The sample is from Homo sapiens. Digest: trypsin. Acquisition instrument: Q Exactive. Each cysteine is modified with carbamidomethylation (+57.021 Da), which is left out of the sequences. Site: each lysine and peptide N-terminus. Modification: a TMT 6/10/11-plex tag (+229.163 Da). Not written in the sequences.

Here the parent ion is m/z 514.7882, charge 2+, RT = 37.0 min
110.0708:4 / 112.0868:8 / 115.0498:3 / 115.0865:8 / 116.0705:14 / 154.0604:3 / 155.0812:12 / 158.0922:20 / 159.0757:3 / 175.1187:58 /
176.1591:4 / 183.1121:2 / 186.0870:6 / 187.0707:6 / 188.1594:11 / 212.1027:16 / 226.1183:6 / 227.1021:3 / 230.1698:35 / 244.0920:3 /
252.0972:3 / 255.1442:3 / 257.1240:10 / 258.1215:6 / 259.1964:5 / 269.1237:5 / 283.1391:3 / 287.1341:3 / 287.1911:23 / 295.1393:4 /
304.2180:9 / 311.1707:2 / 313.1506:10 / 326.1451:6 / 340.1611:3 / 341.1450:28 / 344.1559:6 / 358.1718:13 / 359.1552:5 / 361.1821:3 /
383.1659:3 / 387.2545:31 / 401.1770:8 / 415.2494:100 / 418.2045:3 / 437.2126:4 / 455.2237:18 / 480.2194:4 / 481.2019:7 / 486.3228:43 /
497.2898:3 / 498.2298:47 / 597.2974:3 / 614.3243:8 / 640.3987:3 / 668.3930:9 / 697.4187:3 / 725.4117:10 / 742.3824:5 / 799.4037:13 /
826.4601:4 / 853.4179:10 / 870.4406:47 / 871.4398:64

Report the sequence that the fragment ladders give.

With a charge of 2+, the precursor at m/z 514.7882 amounts to 1027.562 Da as a neutral molecule.

y ladder, starting at 19.018 for water plus a proton, read from the C-terminus:
y1 175.1187: +156.1009 = R
y ion 361.1821: +186.0634 = a mass that would fit W, or A + D, or E + G
y ion 418.2045: +57.0224 = G
y ion 614.3243: +196.1198 = a mass that would fit P + V
y ion 742.3824: +128.0581 = Q
The last y ion falls 286.19 short of MH+, which corresponds to G with the terminal +229.16

b series, read from the N-terminus, beginning at a proton (1.007):
b1 287.1911: +286.1838 = G with the terminal +229.16
b2 415.2494: +128.0583 = Q
b ion 668.3930: +253.1436 = a mass that would fit P + R
b ion 725.4117: +57.0187 = G
Last b ion to whole peptide (MH+, less water): 285.15 = a mass that would fit E + R, or V + W

From b 725.4117, y 175.1187 and the neutral mass: 129.05 = E

Reading, N- to C-terminus: GQ[gap 196.1198]GGER (unresolved stretches are given as masses).

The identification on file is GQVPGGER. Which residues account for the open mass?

VP weighs 196.121, for the gap of 196.1198.
Peptide mass: 1027.561 Da (calculated).

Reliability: very strong
Explained peaks: {"immonium R-NH3": 112.0868, "int GG": 115.0498, "int PG": 155.0812, "y1-NH3": 158.0922, "int GE-CO": 159.0757, "y1": 175.1187, "int GE": 187.0707, "int PGG": 212.1027, "whole tag": 230.1698, "int GGE": 244.0920, "a1": 259.1964, "y2-NH3": 287.1341, "b1": 287.1911, "int VPGG": 311.1707, "int PGGE": 341.1450, "y3-NH3": 344.1559, "y3": 361.1821, "a2": 387.2545, "y4-NH3": 401.1770, "b2": 415.2494, "y4": 418.2045, "a3": 486.3228, "b3-NH3": 497.2898, "y5-NH3": 498.2298, "y6-NH3": 597.2974, "y6": 614.3243, "a5": 640.3987, "b5": 668.3930, "a6": 697.4187, "b6": 725.4117, "y7": 742.3824}